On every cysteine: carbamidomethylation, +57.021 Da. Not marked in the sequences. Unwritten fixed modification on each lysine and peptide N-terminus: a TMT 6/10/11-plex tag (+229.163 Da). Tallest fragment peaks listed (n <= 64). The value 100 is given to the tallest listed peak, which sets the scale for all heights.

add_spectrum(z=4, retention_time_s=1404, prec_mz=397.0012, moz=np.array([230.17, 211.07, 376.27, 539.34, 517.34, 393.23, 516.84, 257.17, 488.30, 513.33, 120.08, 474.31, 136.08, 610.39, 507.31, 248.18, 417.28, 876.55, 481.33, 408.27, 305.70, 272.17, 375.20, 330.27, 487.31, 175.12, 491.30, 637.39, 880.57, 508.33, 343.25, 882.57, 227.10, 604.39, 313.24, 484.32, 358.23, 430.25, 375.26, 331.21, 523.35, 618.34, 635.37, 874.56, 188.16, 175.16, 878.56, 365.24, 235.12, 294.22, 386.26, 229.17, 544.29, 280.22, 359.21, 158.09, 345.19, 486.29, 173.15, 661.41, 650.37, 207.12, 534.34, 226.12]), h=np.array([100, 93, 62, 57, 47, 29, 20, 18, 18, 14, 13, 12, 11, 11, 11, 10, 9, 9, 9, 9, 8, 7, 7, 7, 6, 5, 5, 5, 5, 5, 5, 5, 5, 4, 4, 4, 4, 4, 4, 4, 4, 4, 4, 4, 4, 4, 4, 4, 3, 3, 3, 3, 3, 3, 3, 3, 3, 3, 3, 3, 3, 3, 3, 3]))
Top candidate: YPQKPHK
Match confidence: 0.99
Modifications: only the fixed ones
Theoretical neutral mass: 1583.9756 Da
Mass error: +0.0 ppm
Intensity explained: 38%
Stretches of unproven order: P2-Q3
What each peak is:
136.08  Y immonium
230.17  intact tag
257.17  y2++
305.70  y3++
365.24  a1+
376.27  y1+
393.23  b1+
484.32  y4++
488.30  b4++
513.33  y2+
610.39  y3+
618.34  b3+

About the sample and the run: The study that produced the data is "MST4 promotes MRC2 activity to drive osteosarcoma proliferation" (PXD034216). The biological source of the sample is Homo sapiens. Proteolysis was carried out with trypsin. The instrument in this experiment was Orbitrap Fusion; ions were fragmented by HCD.